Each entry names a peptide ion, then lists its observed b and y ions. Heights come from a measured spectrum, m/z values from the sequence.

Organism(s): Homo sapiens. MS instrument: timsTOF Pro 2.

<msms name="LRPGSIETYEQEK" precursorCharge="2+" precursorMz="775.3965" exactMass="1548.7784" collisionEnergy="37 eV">
<masses>270.1924 511.2987 624.3828 696.3199 753.4254 797.3676 854.4730 926.4102 1017.5364 1146.5790 1274.6376 1280.6005 1403.6802 1436.7017</masses>
<heights>100 39 41 28 46 46 63 13 68 26 71 62 87 70</heights>
<assignment>"b2" "b5" "b6" "y5" "b7" "y6" "b8" "y7" "b9" "b10" "b11" "y11" "b12" "y12"</assignment>
</msms>

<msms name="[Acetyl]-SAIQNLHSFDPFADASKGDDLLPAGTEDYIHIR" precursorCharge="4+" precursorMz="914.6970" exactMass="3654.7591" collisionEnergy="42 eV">
<masses>288.2030 314.1711 351.2083 408.7218 425.2619 442.2296 473.2431 523.7669 538.3460 552.2776 556.2725 578.2751 587.7962 626.8015 636.3226 669.3566 692.8646 701.4093 806.4155 816.4363 828.8863 892.9443 893.4476 945.4789 956.9918 964.9605 1000.5078 1022.4739 1036.0264 1040.5160 1046.5265 1079.9874 1103.5480 1129.0583 1136.5294 1155.5430 1174.5851 1193.0715 1202.5927 1241.5979 1251.1190 1252.5957 1271.6378 1277.1165 1305.6272 1356.1510 1384.7219 1399.6641 1470.7012 1585.7281 1612.8330 1656.7653</masses>
<heights>10 13 33 20 39 14 14 26 21 27 12 7 12 16 100 8 13 35 17 23 21 9 6 12 6 2 2 11 14 12 14 22 18 10 14 31 14 11 6 8 7 25 53 5 17 10 3 23 5 7 2 5</heights>
<assignment>"y2" "b3" "y5(2+)" "y6(2+)" "y3" "b4" "y7(2+)" "y8(2+)" "y4" "y9(2+)" "b5" "b10(2+)" "y10(2+)" "b11(2+)" "y11(2+)" "b6" "y12(2+)" "y5" "b7" "y6" "b15(2+)" "y16(2+)" "b8" "y7" "y17(2+)" "b18(2+)" "y18(2+)" "b19(2+)" "y19(2+)" "b9" "y8" "b20(2+)" "y9" "y21(2+)" "b21(2+)" "b10" "y10" "b22(2+)" "y22(2+)" "b23(2+)" "y23(2+)" "b11" "y11" "b24(2+)" "b25(2+)" "b26(2+)" "y12" "b12" "b13" "b14" "y14" "b15"</assignment>
</msms>

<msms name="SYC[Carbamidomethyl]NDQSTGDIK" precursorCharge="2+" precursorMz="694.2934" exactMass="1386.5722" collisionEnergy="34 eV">
<masses>251.1026 260.1969 375.2238 411.1333 432.2453 525.1762 533.2930 620.3250 640.2031 748.3835 863.4105 977.4534 1128.3899 1137.4841</masses>
<heights>46 22 11 85 96 56 41 100 35 43 43 47 21 62</heights>
<assignment>"b2" "y2" "y3" "b3" "y4" "b4" "y5" "y6" "b5" "y7" "y8" "y9" "b10" "y10"</assignment>
</msms>

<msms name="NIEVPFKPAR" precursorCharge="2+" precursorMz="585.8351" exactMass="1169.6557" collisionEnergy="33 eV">
<masses>228.1343 343.2088 357.1768 471.3038 618.3722 700.3665 715.4250 814.4934 925.5142 943.5359</masses>
<heights>40 44 81 31 5 25 100 16 12 37</heights>
<assignment>"b2" "y3" "b3" "y4" "y5" "b6" "y6" "y7" "b8" "y8"</assignment>
</msms>

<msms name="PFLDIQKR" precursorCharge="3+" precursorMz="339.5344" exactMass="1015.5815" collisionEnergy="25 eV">
<masses>245.1284 303.2139 358.2125 431.2725 544.3566 659.3835 772.4676</masses>
<heights>74 71 64 79 100 74 56</heights>
<assignment>"b2" "y2" "b3" "y3" "y4" "y5" "y6"</assignment>
</msms>

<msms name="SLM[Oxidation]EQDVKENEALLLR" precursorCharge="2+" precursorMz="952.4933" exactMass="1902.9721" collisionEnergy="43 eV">
<masses>401.2871 477.2014 585.4083 714.4509 720.2869 819.3553 957.5364 1076.4928 1085.6313 1184.6997 1299.7267 1427.7853 1503.6996 1556.8279</masses>
<heights>47 100 11 24 34 13 60 22 14 47 62 25 32 28</heights>
<assignment>"y3" "b4" "y5" "y6" "b6" "b7" "y8" "b9" "y9" "y10" "y11" "y12" "b13" "y13"</assignment>
</msms>